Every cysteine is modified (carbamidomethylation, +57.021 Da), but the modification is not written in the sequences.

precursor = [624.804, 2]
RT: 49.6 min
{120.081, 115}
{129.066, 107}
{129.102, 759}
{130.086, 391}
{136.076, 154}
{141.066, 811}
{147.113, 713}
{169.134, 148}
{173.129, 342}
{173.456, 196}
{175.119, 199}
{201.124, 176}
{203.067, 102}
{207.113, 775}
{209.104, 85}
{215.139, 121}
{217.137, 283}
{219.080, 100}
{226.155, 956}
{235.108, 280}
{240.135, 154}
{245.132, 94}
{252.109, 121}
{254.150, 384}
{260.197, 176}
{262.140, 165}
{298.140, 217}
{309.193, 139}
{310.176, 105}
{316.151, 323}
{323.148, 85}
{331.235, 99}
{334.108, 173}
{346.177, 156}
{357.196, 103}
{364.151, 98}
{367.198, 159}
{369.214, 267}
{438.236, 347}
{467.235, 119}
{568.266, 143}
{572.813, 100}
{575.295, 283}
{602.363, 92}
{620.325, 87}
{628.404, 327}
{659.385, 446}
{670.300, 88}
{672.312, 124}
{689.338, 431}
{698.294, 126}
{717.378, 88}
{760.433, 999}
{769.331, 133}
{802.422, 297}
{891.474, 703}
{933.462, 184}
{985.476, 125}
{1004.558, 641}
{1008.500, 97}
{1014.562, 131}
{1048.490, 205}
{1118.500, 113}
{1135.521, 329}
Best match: ISDMLNHAGYK - very high, 99%
Modifications: none | Chemical formula: C54H85N15O17S | Bonds covered: 10 of 10 | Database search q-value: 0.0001 | From protein: UDP-N-acetylmuramoylalanine--D-glutamate ligase (murD, Q8RDQ1) | Protein positions: 109-119 | Species: Fusobacterium nucleatum
Marked peaks: 147.113 y1, 310.176 y2, 367.198 y3, 438.236 y4, 575.295 y5, 689.338 y6, 802.422 y7, 933.462 y8, 467.235 y8++, 1048.490 y9, 1135.521 y10, 568.266 y10++, 201.124 b2, 316.151 b3, 129.102 y1-H2O, 130.086 y1-NH3, 672.312 y6-NH3, 1118.500 y10-NH3, 298.140 b3-H2O, 173.129 a2, 323.148 internal-NHA, 334.108 internal-SDM, 136.076 immonium Y

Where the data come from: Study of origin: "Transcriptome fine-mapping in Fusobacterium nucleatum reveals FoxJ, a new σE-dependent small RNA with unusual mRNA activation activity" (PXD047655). Organism(s): Fusobacterium nucleatum subsp. nucleatum ATCC 23726. The sample: strain: ATCC 23726; material: cells; genome: NZ_CP028109.1. Protease: trypsin. MS2 spectra: HCD, acquired on Orbitrap Fusion.